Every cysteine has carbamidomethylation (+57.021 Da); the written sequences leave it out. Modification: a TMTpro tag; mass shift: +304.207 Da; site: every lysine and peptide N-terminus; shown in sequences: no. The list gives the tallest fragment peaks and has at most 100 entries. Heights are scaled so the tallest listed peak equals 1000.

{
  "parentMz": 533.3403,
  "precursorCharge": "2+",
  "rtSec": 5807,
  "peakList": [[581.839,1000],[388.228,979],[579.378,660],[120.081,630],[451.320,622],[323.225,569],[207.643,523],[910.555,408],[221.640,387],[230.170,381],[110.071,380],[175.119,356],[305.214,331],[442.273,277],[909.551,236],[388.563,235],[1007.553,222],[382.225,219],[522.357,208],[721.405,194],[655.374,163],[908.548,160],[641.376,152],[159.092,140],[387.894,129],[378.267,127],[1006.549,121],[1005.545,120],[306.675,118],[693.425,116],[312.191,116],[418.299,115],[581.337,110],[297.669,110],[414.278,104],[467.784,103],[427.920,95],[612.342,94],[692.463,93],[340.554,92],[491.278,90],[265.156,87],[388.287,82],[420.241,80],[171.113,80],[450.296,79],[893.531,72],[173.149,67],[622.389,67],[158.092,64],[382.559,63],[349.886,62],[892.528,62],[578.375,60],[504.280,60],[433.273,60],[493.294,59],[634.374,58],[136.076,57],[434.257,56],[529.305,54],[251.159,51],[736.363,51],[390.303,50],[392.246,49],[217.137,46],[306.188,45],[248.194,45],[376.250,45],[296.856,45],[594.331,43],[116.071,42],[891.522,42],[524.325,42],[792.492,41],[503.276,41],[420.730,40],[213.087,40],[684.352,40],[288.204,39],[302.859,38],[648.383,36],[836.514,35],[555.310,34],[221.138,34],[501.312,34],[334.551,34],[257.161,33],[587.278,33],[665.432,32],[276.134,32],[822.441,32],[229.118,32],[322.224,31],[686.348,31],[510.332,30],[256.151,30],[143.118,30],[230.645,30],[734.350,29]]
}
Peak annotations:
175.119 y1+
501.312 y5+
251.159 y5++
648.383 y6+
418.299 b1+
622.389 b3+
693.425 b4+
792.492 b5+
158.092 y1-NH3+
257.161 y2-NH3+
390.303 a1+
665.432 a4+
120.081 immonium F
305.214 tag ion
Putative peptide: LFGAVVR
Probability correct: 0.90
PTMs: only the fixed ones
Formula: C44[13C]7H85N11[15N]2O11
Calculated mass: 1064.6667 Da
Intensity explained: 14%
Protein: BTB/POZ domain-containing protein 1 (BTBD1, Q9H0C5)
Location: 240-246

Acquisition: Sampled organism(s): Homo sapiens. Digested with trypsin. Fragmentation by HCD; spectra measured on Orbitrap Exploris 480.